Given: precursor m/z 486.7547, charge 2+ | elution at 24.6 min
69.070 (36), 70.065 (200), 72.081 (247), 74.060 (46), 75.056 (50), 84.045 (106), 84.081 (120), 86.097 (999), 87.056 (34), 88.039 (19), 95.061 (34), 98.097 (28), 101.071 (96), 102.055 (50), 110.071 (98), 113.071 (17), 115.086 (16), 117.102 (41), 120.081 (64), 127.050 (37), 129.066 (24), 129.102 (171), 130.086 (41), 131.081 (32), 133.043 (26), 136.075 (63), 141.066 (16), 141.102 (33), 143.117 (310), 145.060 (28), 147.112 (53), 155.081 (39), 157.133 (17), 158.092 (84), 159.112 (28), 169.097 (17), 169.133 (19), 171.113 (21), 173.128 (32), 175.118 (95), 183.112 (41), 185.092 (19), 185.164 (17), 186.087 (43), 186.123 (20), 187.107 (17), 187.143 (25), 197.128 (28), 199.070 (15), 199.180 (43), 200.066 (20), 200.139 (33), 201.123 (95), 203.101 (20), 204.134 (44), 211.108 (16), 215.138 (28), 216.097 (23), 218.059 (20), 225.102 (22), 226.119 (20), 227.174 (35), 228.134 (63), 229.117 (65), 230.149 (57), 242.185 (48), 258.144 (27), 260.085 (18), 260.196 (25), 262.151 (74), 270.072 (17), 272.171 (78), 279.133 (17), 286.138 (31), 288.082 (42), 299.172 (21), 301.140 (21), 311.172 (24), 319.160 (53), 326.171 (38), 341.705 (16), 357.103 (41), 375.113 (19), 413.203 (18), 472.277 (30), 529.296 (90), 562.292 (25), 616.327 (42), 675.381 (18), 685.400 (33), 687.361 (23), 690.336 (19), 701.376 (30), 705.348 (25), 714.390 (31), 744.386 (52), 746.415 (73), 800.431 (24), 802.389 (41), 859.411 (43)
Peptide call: IDGASPLD[Carbamidomethyl]K
Confidence: moderate
Fragment matches: 147.112 -> y1, 319.160 -> y2, 529.296 -> y4, 616.327 -> y5, 687.361 -> y6, 744.386 -> y7, 859.411 -> y8, 229.117 -> b2, 286.138 -> b3, 129.102 -> y1-H2O, 130.086 -> y1-NH3, 211.108 -> b2-H2O, 201.123 -> a2, 258.144 -> a3, 216.097 -> internal GAS, 70.065 -> immonium P, 84.081 -> immonium K-NH3, 86.097 -> immonium L/I, 88.039 -> immonium D

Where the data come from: Experimental condition: material: liver. For digestion, trypsin was used. These are HCD spectra.